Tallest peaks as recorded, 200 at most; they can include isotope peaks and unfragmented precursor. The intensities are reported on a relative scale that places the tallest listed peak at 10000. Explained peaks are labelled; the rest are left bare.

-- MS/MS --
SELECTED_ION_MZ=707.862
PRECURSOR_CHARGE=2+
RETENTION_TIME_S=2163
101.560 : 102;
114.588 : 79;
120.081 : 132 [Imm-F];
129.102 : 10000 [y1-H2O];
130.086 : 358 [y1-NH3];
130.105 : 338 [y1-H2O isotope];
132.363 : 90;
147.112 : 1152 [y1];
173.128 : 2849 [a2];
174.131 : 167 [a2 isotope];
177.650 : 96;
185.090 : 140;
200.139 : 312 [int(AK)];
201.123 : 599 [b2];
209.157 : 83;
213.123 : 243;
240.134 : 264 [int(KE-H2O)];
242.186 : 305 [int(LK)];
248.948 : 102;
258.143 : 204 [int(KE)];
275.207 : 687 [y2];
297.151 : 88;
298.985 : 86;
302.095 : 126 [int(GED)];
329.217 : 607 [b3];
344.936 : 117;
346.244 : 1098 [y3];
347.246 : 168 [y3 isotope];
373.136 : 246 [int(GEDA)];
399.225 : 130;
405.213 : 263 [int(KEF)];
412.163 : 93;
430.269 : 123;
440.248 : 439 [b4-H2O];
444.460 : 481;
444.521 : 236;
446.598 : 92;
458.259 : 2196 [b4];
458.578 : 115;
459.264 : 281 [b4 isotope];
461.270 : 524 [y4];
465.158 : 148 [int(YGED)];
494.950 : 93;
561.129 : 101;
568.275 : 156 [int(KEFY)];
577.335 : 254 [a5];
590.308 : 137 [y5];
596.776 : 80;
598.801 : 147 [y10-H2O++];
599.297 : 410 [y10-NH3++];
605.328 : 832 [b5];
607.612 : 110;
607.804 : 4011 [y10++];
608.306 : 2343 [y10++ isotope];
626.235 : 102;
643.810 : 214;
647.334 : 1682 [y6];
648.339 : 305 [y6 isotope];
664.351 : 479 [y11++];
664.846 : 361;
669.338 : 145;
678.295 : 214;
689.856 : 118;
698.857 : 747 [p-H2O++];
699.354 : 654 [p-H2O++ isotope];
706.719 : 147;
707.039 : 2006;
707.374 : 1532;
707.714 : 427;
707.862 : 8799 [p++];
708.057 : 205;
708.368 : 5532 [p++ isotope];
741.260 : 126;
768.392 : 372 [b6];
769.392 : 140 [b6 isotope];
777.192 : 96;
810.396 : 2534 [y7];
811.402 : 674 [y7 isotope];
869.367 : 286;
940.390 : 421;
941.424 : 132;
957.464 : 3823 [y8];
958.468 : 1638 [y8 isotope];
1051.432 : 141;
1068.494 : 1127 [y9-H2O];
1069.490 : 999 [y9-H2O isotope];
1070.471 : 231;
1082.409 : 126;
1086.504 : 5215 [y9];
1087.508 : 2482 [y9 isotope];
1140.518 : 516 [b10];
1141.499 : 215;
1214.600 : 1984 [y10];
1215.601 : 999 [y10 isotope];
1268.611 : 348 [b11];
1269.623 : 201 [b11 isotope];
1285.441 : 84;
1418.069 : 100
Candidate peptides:
- SLKEFYGEDAKK - secure
Elemental formula: C64H99N15O21
Monoisotopic mass: 1413.7140 Da
Protein match: Aldehyde dehydrogenase, dimeric NADP-preferring (ALDH3A1, P30838)
Residues: 267-278
Organism: Homo sapiens
Precursor neutral mass: 1413.709 Da
Residues whose order the peaks leave open: none

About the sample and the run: The biological source of the sample is Homo sapiens. Enzyme used for proteolysis: trypsin. Fragmentation mode: HCD.